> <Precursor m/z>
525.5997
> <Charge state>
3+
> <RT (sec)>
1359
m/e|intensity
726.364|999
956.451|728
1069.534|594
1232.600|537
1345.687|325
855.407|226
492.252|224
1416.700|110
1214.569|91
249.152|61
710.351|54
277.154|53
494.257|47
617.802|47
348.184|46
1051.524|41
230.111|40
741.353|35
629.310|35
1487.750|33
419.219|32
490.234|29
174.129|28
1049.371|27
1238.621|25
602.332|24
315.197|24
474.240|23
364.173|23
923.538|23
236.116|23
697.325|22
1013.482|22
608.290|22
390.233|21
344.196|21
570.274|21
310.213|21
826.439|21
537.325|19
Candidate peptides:
- SAALYLTEPHPYGR	confident
Molecular formula: C72H107N19O21
Calculated monoisotopic mass: 1573.7889 Da
Error: -7.4 ppm
Cleavages seen: 10 of 13
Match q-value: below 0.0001
Species: Periconia digitata
Observed mass: 1573.777 Da
Residues whose order the peaks leave open: P11-R14
Explained peaks: 726.364 is y6 | 956.451 is y8 | 1069.534 is y9 | 1232.600 is y10 | 1345.687 is y11 | 855.407 is y7 | 492.252 is y4 | 1416.700 is y12 | 1214.569 is y10-H2O | 277.154 is LY internal | 1051.524 is y9-H2O | 230.111 is b3 | 629.310 is y5 | 1487.750 is y13 | 474.240 is y4-H2O | 608.290 is y10-NH3²⁺ | 390.233 is LYL internal

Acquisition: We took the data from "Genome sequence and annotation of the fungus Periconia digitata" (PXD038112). organism=Periconia digitata. The sample: strain: Y3 (CNCM I-4278); material: mycelium. Digestion: trypsin. Data were collected on timsTOF Pro.